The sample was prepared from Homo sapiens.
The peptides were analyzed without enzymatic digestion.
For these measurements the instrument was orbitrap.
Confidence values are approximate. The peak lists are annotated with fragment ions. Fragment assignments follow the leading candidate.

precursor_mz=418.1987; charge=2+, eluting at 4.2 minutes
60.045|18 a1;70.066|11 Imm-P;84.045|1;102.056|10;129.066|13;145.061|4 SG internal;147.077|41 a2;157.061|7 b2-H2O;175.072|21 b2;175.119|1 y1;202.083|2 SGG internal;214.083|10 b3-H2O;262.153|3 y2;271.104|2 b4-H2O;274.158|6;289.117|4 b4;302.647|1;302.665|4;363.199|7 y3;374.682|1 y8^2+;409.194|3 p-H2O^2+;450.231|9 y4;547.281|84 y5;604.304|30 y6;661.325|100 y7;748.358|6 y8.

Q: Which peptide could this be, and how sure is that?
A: SSGGPSTSR
Est. probability: 99%

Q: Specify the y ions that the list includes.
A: y1, y2, y3, y4, y5, y6, y7 and y8.